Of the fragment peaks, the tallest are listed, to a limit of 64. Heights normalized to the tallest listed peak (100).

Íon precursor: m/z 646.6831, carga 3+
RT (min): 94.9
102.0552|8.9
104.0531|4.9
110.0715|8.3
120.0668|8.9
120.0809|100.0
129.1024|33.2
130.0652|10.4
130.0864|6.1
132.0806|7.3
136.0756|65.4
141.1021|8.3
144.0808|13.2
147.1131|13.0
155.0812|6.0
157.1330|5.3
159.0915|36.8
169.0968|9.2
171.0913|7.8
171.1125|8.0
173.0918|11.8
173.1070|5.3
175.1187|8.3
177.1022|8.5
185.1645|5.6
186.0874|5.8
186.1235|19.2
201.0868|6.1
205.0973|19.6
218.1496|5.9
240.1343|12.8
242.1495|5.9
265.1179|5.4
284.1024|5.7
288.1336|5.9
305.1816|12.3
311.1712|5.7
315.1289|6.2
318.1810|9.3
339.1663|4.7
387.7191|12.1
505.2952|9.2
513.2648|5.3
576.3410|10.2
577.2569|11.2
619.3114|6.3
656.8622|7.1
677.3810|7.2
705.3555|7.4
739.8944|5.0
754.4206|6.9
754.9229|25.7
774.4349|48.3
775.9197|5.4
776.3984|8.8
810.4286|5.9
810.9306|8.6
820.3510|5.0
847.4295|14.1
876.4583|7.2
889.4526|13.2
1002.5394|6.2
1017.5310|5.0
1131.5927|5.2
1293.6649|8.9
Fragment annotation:
147.1131 → y1 +K
218.1496 → y2 +A
305.1816 → y3 +S
505.2952 → y5 +SI
677.3810 → y7 +TA
774.4349 → y8 +P
387.7191 → y8^2
889.4526 → y9 +D
1002.5394 → y10 +L
1293.6649 → y12 +YQ
739.8944 → y13^2 +K[+57.0215]
810.9306 → y15^2 +AA
205.0973 → b2 +FG
318.1810 → b3 +I
129.1024 → y1-H2O
130.0864 → y1-NH3
177.1022 → a2
155.0812 → internal-TA-H2O
171.1125 → internal-GI
173.0918 → internal-TA
242.1495 → internal-QL
120.0809 → imm. F
136.0756 → imm. Y
Interpretation: FGIAAK[+57.0215]YQLDPTASISAK
Match confidence: 0.90
PTMs: carbamidomethylation on K6; Molecular formula: C88H140N22O27; Calculated mass: 1937.0258 Da; Mass error: +0.8 ppm; Share of listed intensity explained: 54%; Backbone bonds with an ion: 12 of 17; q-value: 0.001; Protein's organism: Mus musculus; Measured neutral mass: 1937.027 Da

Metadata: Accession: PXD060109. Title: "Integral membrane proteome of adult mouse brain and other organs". Organism of origin: Mus musculus. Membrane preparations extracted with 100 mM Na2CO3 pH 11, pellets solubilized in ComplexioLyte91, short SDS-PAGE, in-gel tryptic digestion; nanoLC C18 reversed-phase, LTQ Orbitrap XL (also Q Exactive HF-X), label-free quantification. Conditions of this sample: genotype: wild type; material: heart; extract: integral membrane fraction (carbonate-extracted); time: adult. Proteolytic enzyme: trypsin.